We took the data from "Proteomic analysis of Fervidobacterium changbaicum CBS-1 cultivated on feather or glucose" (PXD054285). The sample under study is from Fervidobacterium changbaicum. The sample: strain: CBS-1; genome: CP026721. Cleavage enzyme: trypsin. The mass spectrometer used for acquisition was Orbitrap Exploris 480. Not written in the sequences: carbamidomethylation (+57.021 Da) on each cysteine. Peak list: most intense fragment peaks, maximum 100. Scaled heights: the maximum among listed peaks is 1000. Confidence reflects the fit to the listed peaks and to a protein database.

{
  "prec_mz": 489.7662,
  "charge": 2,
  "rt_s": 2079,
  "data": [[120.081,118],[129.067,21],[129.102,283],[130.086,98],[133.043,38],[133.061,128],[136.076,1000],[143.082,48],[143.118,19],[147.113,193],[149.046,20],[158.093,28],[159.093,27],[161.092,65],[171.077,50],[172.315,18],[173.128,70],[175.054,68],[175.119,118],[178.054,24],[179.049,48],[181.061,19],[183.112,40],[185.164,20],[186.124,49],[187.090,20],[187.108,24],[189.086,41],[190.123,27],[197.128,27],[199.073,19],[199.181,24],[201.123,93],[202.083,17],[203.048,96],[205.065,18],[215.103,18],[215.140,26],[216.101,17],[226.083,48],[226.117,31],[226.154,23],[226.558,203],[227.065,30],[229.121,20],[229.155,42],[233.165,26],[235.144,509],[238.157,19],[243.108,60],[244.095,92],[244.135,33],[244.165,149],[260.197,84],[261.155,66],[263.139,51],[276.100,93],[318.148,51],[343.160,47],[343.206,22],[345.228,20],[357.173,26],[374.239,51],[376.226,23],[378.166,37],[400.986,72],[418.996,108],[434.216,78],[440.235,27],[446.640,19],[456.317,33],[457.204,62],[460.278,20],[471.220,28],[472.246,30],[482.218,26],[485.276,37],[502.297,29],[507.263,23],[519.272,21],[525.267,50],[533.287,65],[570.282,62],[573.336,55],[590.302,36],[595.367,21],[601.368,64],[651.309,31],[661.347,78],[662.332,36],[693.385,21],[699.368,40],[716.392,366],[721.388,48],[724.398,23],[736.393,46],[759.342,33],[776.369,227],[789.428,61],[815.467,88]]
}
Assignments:
147.113 → y(1) +K
260.197 → y(2) +I
374.239 → y(3) +N
502.297 → y(4) +Q
601.368 → y(5) +V
716.392 → y(6) +D
815.467 → y(7) +V
263.139 → b(2) +YV
378.166 → b(3) +D
129.102 → y(1)-H2O
130.086 → y(1)-NH3
485.276 → y(4)-NH3
699.368 → y(6)-NH3
235.144 → a(2)
343.160 → int. DVQ
457.204 → int. DVQN
136.076 → Imm-Y
Call: YVDVQNIK
How sure: almost certain, 99%
Modified residues: none | Elemental formula: C44H71N11O14 | Monoisotopic mass: 977.5182 Da | Error: -0.4 ppm | Intensity explained: 43% | Bond coverage: 7 of 7 | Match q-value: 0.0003 | Protein match: Hsp20/alpha crystallin family protein (CBS1_01060, A0ABX5QPZ0) | Protein's organism: Fervidobacterium changbaicum | Measured neutral mass: 977.518 Da | Residues whose order the peaks leave open: none